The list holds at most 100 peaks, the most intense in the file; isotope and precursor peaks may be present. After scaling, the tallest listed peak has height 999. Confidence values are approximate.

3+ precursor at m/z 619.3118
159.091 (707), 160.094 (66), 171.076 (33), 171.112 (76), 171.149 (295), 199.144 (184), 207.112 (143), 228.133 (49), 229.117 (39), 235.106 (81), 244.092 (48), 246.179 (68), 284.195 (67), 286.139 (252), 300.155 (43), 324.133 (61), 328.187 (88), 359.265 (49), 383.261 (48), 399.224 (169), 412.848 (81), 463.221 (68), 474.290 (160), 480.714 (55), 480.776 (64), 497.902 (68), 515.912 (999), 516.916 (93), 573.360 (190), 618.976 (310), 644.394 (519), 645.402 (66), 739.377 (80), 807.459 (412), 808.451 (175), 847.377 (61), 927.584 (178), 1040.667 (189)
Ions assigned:
mz,ion
159.09,imm W
160.09,imm W isotope
246.18,y2
286.14,internal AVD
328.19,internal VDL
359.27,y3
399.22,internal AVDL
474.29,y4
573.36,y5
644.39,y6
645.40,y6 isotope
807.46,y7
Proposed sequence: NGTSFLNEWYAVDLVK (confidence 90%)
Molecular formula: C86H126N20O26; Precursor mass error: -0.9 ppm; Cleavages seen: 6 of 15; Protein: Succinate dehydrogenase flavoprotein subunit (sdhA, Q9I3D5); Position in protein: 159-174

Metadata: The sample originates from Pseudomonas aeruginosa PAO1. Recorded for this sample: material: cells; medium: M9 minimal medium; time: 16 h (mid-log phase). Digest: trypsin. For these measurements the instrument was Q Exactive.